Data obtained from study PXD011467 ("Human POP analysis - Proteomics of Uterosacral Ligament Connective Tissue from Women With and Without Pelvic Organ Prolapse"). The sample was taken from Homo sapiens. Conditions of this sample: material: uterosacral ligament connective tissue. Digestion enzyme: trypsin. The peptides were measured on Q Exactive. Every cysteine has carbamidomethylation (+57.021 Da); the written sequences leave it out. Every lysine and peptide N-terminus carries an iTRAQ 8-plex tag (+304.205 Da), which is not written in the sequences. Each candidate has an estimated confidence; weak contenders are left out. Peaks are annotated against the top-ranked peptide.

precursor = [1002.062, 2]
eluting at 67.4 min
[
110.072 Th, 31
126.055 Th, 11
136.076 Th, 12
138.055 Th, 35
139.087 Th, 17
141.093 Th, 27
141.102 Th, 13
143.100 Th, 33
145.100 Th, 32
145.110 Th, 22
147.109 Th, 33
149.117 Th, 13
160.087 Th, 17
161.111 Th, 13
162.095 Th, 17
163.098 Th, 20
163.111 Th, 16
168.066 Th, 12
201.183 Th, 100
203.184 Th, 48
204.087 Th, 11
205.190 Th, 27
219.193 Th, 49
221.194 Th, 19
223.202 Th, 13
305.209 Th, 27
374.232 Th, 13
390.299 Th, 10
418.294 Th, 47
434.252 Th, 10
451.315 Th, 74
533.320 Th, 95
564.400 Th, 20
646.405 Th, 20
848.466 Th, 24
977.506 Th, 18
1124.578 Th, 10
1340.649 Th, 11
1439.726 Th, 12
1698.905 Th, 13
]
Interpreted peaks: {"451.315": "y1 +K", "564.400": "y2 +I", "418.294": "b1 +L", "533.320": "b2 +D", "646.405": "b3 +I", "848.466": "b5 +SD", "977.506": "b6 +E", "1124.578": "b7 +F", "1340.649": "b9 +SE", "1439.726": "b10 +V", "390.299": "a1", "305.209": "intact tag"}
Candidate sequences:
* LDISDEFSEVIK (secure, 99%)
PTMs: only the fixed ones | Formula: C76[13C]14H147N19[15N]2O29 | Theoretical neutral mass: 2002.1084 Da | Backbone bonds with an ion: 9 of 11 | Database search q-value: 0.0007